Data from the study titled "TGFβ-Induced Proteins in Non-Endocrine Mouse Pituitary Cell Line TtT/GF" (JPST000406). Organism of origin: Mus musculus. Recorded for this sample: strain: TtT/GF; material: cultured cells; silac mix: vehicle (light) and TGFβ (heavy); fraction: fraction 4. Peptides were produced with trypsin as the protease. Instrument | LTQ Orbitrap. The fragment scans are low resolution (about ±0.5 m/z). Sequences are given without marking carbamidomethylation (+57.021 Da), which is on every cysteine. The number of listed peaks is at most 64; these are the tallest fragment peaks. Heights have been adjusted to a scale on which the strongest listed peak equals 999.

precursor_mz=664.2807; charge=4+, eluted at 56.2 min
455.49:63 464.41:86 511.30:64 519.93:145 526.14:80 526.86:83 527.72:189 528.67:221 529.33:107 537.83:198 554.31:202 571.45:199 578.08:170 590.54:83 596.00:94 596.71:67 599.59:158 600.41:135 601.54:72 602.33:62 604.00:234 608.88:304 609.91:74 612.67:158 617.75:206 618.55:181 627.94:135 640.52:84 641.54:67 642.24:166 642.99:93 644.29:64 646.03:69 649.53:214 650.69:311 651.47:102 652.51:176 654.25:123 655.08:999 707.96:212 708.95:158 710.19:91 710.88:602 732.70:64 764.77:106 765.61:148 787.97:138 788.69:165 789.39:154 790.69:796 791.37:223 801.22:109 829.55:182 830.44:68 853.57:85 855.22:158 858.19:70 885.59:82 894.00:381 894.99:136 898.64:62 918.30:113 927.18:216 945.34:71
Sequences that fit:
1) GYHANEEGSECVDVNECETGVHR(+6) (more likely than not)
Labelled peaks: y13^2 (790.69), y12^2 (710.88), b11-H2O^2 (608.88), b11^2 (617.75), b10^2 (537.83), b6-H2O (654.25), b7 (801.22), b9 (945.34), b8 (858.19), a6 (644.29)